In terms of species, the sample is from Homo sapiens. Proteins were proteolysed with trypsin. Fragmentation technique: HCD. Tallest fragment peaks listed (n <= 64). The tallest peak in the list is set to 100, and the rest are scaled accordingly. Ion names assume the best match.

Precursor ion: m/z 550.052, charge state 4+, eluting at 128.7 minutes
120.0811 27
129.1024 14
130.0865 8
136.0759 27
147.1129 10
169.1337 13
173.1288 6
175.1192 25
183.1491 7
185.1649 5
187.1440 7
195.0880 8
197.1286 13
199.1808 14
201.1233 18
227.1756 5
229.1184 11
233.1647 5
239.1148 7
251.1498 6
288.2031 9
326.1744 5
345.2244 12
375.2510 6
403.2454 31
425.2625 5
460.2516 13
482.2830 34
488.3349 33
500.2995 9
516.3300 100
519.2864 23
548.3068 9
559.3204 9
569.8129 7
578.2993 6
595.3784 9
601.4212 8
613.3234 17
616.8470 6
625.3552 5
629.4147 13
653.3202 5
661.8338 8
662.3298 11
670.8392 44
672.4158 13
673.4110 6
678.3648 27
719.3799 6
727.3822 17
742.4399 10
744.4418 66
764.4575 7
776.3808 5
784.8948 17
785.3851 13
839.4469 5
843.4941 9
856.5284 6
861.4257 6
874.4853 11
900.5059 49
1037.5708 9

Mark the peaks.
175.12 (y1), 288.20 (y2), 425.26 (y3), 482.28 (y4), 742.44 (y6), 900.51 (y8), 1037.57 (y9), 519.29 (y9^2+), 569.81 (y10^2+), 613.32 (y11^2+), 670.84 (y12^2+), 727.38 (y13^2+), 784.89 (y14^2+), 403.25 (b3), 516.33 (b4), 629.41 (b5), 744.44 (b6), 661.83 (y12-H2O^2+), 662.33 (y12-NH3^2+), 776.38 (y14-NH3^2+), 120.08 (b2-NH3^2+), 719.38 (b13-H2O^2+), 375.25 (a3), 488.33 (a4), 601.42 (a5), 195.09 (HG internal), 199.18 (LI-CO internal), 201.12 (ID-CO internal), 227.18 (LI internal), 229.12 (ID internal), 239.11 (TH internal), 251.15 (HI internal)

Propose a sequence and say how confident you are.
RVFLIDLN[+0.9840]STHGTFLGHIR
Confidence in the match: almost certain

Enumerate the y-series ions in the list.
y1, y2, y3, y4, y6, y8, y9, y10, y11, y12, y13 and y14.

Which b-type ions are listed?
b3, b4, b5 and b6.